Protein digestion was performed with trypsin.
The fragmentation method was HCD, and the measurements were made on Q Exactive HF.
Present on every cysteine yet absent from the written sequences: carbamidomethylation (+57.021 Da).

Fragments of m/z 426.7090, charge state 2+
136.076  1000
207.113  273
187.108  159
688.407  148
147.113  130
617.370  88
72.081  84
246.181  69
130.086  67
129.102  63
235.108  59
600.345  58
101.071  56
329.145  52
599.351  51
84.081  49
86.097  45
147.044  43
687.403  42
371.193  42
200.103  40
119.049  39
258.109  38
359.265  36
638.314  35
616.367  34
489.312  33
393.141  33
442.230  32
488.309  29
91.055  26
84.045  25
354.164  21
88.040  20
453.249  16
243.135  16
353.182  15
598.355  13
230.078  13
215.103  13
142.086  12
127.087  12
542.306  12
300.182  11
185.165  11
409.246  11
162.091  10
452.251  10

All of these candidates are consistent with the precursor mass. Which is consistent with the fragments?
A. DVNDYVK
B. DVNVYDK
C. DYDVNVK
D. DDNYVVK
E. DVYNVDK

Option A, DVNDYVK. Count of matched b and y ions: 6 for A, 4 for B, 2 for C, 2 for D and 3 for E.

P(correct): 0.98
Peak assignments:
147.113: y1
246.181: y2
409.246: y3
638.314: y5
215.103: b2
329.145: b3
129.102: y1-H2O
130.086: y1-NH3
88.040: a1
187.108: a2
230.078: internal ND
393.141: internal NDY
72.081: imm V
84.081: imm K-NH3
136.076: imm Y
Further peaks fit a co-eluting peptide: YAQELVK, 2+, precursor 425.74. Ions: b2 235.108, y3 359.265, y4 488.309, y5 616.367, y6 687.403